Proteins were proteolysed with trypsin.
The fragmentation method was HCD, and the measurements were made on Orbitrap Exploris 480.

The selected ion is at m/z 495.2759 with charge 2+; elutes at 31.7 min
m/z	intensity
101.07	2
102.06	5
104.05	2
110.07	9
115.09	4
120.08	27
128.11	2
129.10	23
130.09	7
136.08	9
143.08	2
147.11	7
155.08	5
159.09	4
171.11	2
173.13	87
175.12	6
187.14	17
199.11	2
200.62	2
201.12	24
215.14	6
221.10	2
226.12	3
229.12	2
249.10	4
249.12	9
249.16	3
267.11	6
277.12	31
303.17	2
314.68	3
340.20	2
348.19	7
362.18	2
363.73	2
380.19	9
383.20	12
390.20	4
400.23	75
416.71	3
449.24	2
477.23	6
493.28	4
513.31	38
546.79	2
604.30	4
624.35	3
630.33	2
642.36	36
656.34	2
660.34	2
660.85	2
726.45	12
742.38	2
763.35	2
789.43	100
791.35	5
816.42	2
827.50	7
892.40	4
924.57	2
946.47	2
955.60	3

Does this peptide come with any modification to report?
Nope.

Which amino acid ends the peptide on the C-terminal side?
It is arginine (R).

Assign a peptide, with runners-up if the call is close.
1) SIFEIPGAR (confident, 99%)

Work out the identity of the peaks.
789.43 [y7]; 173.13 [a2]; 400.23 [y4]; 513.31 [y5]; 642.36 [y6]; 277.12 [internal FE]; 120.08 [imm(F)]; 201.12 [b2]; 383.20 [y4-NH3]; 249.12 [internal FE-CO]; 348.19 [b3]; 175.12 [y1]; 477.23 [b4]; 155.08 [internal PG]; 102.06 [imm(E)]; 390.20 [internal IFE]; 624.35 [y6-H2O]; 226.12 [internal PGA]; 303.17 [y3]; 449.24 [a4]; 200.62 [y4^2]

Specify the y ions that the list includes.
y1, y3, y4, y5, y6 and y7.

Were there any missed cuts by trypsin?
Count: 0.

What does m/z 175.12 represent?
The m/z 175.12 peak is y1, meaning the last residue (R), charge 1+.

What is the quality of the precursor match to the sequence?
Taking 495.2744 as the calculated m/z, the error equals +3.1 ppm.